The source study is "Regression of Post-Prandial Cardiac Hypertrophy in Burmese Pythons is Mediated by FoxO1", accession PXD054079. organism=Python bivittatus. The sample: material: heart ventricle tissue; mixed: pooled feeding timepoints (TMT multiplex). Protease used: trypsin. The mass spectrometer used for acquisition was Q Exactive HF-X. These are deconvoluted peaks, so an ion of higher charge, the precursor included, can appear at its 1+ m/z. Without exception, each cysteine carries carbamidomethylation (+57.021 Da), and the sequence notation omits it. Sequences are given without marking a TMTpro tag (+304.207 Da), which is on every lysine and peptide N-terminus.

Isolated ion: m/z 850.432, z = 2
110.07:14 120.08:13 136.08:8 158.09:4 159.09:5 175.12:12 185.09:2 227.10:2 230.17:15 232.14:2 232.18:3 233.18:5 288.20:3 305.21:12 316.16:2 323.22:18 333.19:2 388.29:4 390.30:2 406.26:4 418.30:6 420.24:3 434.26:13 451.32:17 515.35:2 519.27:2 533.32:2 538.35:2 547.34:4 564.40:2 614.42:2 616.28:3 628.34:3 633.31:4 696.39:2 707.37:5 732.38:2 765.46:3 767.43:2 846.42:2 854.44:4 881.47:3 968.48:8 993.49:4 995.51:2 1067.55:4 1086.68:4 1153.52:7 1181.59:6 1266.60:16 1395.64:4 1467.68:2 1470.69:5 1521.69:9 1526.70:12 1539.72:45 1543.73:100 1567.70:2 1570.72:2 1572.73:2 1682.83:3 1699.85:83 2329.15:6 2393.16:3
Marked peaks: 175.12: y1+ +R, 232.14: y2+ +G, 333.19: y3+ +T, 519.27: y4+ +W, 633.31: y5+ +N, 732.38: y6+ +V, 846.42: y7+ +N, 993.49: y8+ +F, 1153.52: y9+ +C, 1266.60: y10+ +L, 434.26: b1+ +E, 547.34: b2+ +L, 707.37: b3+ +C, 854.44: b4+ +F, 968.48: b5+ +N, 1067.55: b6+ +V, 1181.59: b7+ +N, 158.09: y1-NH3+, 316.16: y3-NH3+, 616.28: y5-NH3+, 406.26: a1+, 1699.85: precursor+, 120.08: F immonium, 159.09: W immonium, 305.21: tag ion
Best match: ELCFNVNWTGR
Assignment confidence: high, 99%
Modified residues: only the fixed ones
Chemical formula: C69[13C]7H115N19[15N]2O21S
Cleavages seen: 10 of 10